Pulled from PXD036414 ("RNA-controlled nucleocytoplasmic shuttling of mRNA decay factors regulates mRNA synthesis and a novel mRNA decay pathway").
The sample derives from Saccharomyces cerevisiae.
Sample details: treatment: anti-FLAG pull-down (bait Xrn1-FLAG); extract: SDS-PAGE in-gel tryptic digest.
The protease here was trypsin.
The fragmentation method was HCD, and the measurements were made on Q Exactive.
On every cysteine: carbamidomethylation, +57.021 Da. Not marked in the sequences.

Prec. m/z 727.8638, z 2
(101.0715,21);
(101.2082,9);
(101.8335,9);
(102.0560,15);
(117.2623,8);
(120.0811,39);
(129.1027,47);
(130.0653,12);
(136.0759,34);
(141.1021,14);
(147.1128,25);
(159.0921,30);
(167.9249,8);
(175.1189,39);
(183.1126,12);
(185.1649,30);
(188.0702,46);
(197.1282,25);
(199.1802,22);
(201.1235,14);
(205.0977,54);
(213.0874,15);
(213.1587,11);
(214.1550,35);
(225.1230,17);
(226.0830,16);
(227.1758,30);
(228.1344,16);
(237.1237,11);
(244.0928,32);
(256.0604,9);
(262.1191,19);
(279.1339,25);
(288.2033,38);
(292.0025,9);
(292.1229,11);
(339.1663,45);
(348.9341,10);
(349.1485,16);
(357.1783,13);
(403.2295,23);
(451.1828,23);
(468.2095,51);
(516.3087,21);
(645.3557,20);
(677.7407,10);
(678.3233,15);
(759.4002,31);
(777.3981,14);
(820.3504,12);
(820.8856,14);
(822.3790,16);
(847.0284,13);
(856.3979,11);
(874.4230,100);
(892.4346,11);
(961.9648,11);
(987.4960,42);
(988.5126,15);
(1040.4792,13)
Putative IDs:
1. [-17.0265]-QLNEIDNELDIR [0.99]
PTMs: cyclisation to pyroglutamate on the N-terminus; Molecular formula: C61H99N17O24; Mass error: +5.6 ppm; Cleavages seen: 10 of 11
What each peak is:
101.0715 → Q immonium
102.0560 → E immonium
175.1189 → y1
197.1282 → a2
225.1230 → b2
288.2033 → y2
339.1663 → b3
357.1783 → int(LNE)
403.2295 → y3
451.1828 → b4-NH3
468.2095 → b4
516.3087 → y4
645.3557 → y5
759.4002 → y6
874.4230 → y7
987.4960 → y8